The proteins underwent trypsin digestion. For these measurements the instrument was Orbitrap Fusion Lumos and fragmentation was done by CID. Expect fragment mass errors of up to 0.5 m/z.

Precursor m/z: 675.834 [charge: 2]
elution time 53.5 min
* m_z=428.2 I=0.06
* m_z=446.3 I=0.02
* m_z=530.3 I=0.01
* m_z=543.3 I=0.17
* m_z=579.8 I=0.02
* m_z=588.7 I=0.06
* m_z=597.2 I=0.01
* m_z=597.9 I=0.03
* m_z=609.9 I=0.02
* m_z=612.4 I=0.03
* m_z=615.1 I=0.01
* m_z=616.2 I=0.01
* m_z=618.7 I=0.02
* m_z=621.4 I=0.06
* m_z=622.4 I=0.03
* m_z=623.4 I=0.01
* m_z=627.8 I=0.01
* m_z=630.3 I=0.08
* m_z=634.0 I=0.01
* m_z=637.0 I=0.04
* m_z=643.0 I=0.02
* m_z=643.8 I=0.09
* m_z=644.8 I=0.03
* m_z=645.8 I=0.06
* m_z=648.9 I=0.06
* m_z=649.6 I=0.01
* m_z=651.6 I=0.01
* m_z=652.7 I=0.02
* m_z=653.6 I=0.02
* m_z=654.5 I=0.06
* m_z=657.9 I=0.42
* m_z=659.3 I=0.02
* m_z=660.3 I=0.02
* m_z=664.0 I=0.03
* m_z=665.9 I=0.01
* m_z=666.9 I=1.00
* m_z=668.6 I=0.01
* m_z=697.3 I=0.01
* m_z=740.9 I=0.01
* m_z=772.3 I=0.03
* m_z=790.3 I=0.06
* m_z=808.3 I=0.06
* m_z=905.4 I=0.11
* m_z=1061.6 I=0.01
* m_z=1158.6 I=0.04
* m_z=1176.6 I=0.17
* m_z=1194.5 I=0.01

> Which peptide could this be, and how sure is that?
{"(+229.16)-VVDSC(+57.02)DRDR": "secure"}

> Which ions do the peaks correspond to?
446.3  y(3)
808.3  y(6)
543.3  b(3)
630.3  b(4)
905.4  b(6)
1176.6  b(8)
588.7  b(8)++
612.4  b(4)-H2O
772.3  b(5)-H2O
1158.6  b(8)-H2O
666.9  p-H2O++

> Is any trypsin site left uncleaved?
The peptide has 1, after R7.

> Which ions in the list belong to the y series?
y3 and y6.